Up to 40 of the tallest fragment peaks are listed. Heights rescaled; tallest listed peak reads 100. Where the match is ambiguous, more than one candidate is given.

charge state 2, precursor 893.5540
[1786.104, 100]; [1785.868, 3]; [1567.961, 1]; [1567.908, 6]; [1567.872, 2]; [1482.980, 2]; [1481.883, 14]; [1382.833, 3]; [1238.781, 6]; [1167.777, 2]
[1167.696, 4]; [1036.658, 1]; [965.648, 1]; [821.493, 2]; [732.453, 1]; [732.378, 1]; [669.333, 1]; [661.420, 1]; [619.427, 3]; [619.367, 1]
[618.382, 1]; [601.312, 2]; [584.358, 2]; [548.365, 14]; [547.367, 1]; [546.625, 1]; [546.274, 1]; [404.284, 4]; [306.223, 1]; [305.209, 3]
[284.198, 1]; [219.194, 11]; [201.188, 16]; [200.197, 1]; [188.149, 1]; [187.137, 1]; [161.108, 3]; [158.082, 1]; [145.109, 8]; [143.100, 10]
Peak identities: 1786.104: parent, 548.365: y2, 1167.696: b5, 404.284: b1, 1382.833: y7, 584.358: b5²⁺, 821.493: y5, 1036.658: b4
Best hit: (itraq8)-VK(itraq8)EAMAPK(itraq8)
Assignment confidence: 0.90
Molecular formula: C59[13C]21H140N19[15N]3O20S; Calculated mass: 1785.0951 Da; Precursor mass error: -0.9 ppm; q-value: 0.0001; Taxon: Bos taurus; Order not shown by the fragments: K2-E3, P7-K8

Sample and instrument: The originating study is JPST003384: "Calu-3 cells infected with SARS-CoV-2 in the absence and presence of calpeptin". The sample under study is from Homo sapiens. Recorded for this sample: strain: Calu-3; material: cells. The protease here was trypsin. MS/MS acquired on TripleTOF 5600.